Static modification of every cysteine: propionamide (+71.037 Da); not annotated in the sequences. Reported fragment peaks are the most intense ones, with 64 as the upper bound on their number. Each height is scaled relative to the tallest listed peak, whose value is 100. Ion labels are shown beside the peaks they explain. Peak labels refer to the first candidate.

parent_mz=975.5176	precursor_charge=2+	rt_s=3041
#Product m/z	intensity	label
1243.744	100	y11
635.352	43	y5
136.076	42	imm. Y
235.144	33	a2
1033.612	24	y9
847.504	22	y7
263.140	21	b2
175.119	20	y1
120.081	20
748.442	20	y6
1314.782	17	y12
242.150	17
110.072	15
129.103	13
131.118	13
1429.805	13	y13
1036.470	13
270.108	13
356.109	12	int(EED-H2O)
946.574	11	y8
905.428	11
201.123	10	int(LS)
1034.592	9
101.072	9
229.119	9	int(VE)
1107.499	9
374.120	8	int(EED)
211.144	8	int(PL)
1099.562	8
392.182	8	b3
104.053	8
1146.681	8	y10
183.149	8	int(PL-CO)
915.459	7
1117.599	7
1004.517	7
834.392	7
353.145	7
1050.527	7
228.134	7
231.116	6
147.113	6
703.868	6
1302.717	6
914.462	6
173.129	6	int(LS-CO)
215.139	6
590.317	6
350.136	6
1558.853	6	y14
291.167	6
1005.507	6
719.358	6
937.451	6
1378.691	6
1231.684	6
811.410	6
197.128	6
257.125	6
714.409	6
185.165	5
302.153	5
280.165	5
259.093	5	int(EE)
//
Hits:
#1 YVEEDAPLSVVLPTVYR [very high, 99%]
Mods: none; Chemical formula: C90H140N20O28; Calculated monoisotopic mass: 1949.0146 Da; Precursor error: +3.1 ppm; Intensity explained: 58%; Backbone bonds with an ion: 12 of 16; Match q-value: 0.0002; Order not fixed by the main ion series: Y1-V2, P13-Y16

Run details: Enzymatic digestion was performed using trypsin. Source instrument: Q Exactive.